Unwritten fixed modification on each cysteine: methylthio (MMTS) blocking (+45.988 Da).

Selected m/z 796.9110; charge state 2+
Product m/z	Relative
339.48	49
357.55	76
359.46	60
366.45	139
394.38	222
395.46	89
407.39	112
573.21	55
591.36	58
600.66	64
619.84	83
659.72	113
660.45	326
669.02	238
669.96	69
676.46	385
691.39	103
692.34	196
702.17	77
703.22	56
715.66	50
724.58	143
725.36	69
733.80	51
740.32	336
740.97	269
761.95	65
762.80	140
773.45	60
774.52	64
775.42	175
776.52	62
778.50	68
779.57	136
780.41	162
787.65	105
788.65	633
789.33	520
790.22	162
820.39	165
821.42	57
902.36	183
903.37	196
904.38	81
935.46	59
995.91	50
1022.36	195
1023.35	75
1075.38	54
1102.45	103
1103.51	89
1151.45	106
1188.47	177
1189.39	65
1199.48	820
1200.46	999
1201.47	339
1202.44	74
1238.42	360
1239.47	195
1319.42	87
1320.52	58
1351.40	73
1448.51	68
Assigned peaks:
| m/z | ion |
|---|---|
| 702.17 | y6 |
| 789.33 | y7 |
| 902.36 | y8 |
| 1102.45 | y10 |
| 1199.48 | y11 |
| 669.02 | y12 2+ |
| 691.39 | b7 |
| 591.36 | y11-H2O 2+ |
| 787.65 | parent-H2O 2+ |
| 788.65 | parent-NH3 2+ |
| 790.22 | y7 iso1 |
| 1103.51 | y10 iso1 |
Match: AGQHPSIISQNTPSR
Match confidence: very high, 99%
PTMs: none; Molecular formula: C66H109N23O23; Theoretical neutral mass: 1591.8067 Da; Bond coverage: 6 of 14; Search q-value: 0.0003; Species: Bemisia tabaci; Precursor neutral mass: 1591.807 Da

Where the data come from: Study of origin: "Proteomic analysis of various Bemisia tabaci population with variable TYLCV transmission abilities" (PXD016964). The sample was prepared from Bemisia tabaci. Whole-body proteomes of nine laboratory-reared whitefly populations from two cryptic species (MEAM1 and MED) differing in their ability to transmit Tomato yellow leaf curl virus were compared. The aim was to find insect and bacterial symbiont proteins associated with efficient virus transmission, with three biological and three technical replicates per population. Sample conditions: material: whole adult insects; medium: cotton seedlings. Protease used: trypsin. The spectra were recorded on LTQ Orbitrap Velos. Fragment tolerance: 0.5 m/z.